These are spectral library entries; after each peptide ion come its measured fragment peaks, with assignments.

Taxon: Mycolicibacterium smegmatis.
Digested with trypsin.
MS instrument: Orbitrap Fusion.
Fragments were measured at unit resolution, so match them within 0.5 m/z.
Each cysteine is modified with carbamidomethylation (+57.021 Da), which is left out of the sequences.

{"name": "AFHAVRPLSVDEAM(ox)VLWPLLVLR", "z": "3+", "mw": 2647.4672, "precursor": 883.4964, "mass_to_charge": [129.14,136.13,159.05,175.13,183.18,185.13,201.15,211.16,219.20,229.12,233.13,244.05,245.13,284.18,288.17,316.11,324.29,338.24,356.14,397.23,423.38,427.18,488.40,500.35,526.34,552.60,553.42,588.32,589.02,597.54,648.45,662.13,663.00,682.40,683.43,697.65,698.61,710.55,711.52,771.09,772.01,774.34,775.25,788.90,820.66,821.38,833.14,862.64,896.63,897.59,898.63,925.47,938.48,975.51,990.09,995.37,1009.68,1010.67,1079.90,1108.73,1109.72,1193.67,1194.63,1323.66], "height": [12,11,20,22,11,9,9,12,14,10,15,10,11,15,11,11,12,10,31,11,11,14,19,10,12,9,10,9,11,32,10,89,13,13,13,91,13,100,56,73,19,9,9,9,25,9,29,11,77,45,14,11,14,11,10,11,44,31,9,22,19,12,9,9], "label": ["","","imm. W","y1","","","b2-H2O","","b2","","","","","","y2","","","b3-H2O","b3","","","b4","","y4","b5","","","b11-H2O++","","b11++","","b12++","","b6","","b13++","","y6","y6 isotope","b14++","","","","","b15++","","","","y7","y7 isotope","","","","","","","y8","y8 isotope","","y9","y9 isotope","b11","b11 isotope",""]}
Probability correct: 0.99

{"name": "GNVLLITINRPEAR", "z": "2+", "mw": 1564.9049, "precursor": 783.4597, "mass_to_charge": [129.10,130.06,136.13,159.11,169.13,172.08,175.11,183.26,185.13,199.21,217.07,227.13,229.11,242.13,243.19,244.24,246.21,271.16,272.19,326.22,329.13,335.25,357.18,384.19,385.26,409.21,452.19,469.33,472.22,482.23,497.29,498.40,500.20,501.31,528.29,572.55,611.40,648.38,653.60,662.57,668.41,669.31,670.29,697.91,714.83,726.68,753.32,769.57,771.54,774.70,806.31,834.27,883.48,910.53,939.65,940.55,957.55,984.76,1011.65,1039.53,1040.60,1052.71,1165.69,1321.80], "height": [40,24,26,36,22,44,82,30,34,29,28,44,33,22,22,32,100,93,34,42,24,23,27,49,26,23,24,21,60,21,35,24,23,22,23,21,26,24,30,36,80,61,23,29,24,41,26,36,31,37,33,21,27,26,52,34,21,25,35,30,42,52,26,42], "label": ["","","","","","b2","y1","","","","","","","","","","y2","b3","","","","","y3-H2O","b4","","","","a5","y4","","b5","","","","","","y5-NH3","y11++","","","","","","y12++","","","","","","prec-H2O++","","","","a9","","","","","","","","","y10-NH3",""]}
Probability correct: 0.99

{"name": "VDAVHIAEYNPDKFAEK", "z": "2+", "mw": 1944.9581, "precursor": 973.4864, "mass_to_charge": [129.13,130.06,147.15,175.14,201.18,215.08,223.09,230.08,232.14,237.13,251.13,276.14,286.15,308.26,314.20,323.30,341.17,347.25,357.20,413.30,423.01,451.47,494.34,495.26,522.29,523.24,559.30,607.39,622.35,630.41,635.36,636.32,687.63,688.35,689.19,706.34,707.24,728.52,729.33,773.77,781.55,782.43,801.31,834.46,835.50,836.47,866.76,910.29,941.81,948.55,965.01,998.43,1036.49,1037.79,1111.63,1112.61,1113.59,1154.59,1218.60,1240.60,1311.63,1312.62,1313.58,1425.77], "height": [40,13,13,24,15,37,33,14,16,17,28,16,54,24,22,15,32,31,16,15,28,20,92,29,100,18,19,17,26,17,45,14,29,36,14,30,18,18,15,12,52,15,20,43,28,17,18,14,19,17,24,21,14,18,19,33,18,18,15,20,52,41,13,12], "label": ["y1-H2O","","y1","","","b2","","","","","","y2","b3","","","","","y3","a4","","","","y4","y4 isotope","b5","b5 isotope","","a6","y5","","b6","b6 isotope","","b7-H2O","b7-H2O isotope","b7","b7 isotope","","","","y13++","","","y7","","","","","","y8","","b9","","","y9","b10","b10 isotope","","","y10","y11","y11 isotope","",""]}
Probability correct: 0.99